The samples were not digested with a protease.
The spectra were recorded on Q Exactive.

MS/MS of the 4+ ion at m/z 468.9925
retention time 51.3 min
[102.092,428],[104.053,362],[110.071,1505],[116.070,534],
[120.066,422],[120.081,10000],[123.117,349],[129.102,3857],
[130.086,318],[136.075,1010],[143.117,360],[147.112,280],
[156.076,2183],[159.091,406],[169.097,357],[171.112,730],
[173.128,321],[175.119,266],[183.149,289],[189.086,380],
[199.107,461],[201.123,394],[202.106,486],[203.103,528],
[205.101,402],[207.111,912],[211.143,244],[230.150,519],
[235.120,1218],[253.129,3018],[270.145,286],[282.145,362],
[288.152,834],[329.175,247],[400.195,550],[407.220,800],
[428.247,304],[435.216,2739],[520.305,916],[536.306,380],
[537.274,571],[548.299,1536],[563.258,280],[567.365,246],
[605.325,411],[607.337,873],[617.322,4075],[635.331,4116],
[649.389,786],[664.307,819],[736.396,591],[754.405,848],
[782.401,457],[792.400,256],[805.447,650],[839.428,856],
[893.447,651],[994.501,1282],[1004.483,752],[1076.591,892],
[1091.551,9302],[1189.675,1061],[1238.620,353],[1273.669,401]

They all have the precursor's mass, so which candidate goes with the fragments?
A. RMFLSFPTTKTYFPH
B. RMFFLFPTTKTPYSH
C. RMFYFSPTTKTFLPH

Answer: A

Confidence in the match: 0.99
Marked peaks:
- 156.076: y1
- 253.129: y2
- 400.195: y3
- 563.258: y4
- 664.307: y5
- 792.400: y6
- 893.447: y7
- 994.501: y8
- 1091.551: y9
- 1238.620: y10
- 288.152: b2
- 435.216: b3
- 548.299: b4
- 635.331: b5
- 782.401: b6
- 605.325: b10^2
- 235.120: y2-18
- 537.274: y9-18^2
- 617.322: b5-18
- 407.220: a3
- 520.305: a4
- 607.337: a5
- 754.405: a6
- 171.112: int. PT-28
- 173.128: int. LS-28
- 199.107: int. PT
- 201.123: int. LS
- 203.103: int. TT
- 230.150: int. TK
- 428.247: int. PTTK
- 104.053: M immonium
- 110.071: H immonium
- 120.081: F immonium
- 136.075: Y immonium